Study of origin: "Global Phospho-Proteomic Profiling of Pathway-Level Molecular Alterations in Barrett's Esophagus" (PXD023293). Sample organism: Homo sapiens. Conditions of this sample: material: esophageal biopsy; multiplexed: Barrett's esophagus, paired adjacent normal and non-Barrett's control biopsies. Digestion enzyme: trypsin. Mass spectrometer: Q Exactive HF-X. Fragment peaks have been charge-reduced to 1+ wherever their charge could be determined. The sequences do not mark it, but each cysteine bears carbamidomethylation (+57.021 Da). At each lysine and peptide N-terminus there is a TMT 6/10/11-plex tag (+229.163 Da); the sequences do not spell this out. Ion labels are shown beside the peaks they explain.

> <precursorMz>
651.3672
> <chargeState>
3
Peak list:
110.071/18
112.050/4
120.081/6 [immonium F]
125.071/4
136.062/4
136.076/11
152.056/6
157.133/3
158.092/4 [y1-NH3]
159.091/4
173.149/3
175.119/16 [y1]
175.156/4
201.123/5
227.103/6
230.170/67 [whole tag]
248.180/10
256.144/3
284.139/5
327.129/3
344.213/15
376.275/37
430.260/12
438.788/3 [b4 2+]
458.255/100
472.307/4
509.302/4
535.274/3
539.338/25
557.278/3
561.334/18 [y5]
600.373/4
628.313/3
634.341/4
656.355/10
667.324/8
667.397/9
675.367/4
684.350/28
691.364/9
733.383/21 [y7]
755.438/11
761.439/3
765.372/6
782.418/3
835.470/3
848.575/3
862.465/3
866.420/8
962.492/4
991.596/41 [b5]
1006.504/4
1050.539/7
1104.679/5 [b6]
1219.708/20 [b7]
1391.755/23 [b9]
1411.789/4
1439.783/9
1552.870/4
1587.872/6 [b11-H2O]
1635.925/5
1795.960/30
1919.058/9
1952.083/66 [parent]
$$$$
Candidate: FKAADLN(deam)GDLTATR (likely, 70%); alternatively other (unlikely, 30%)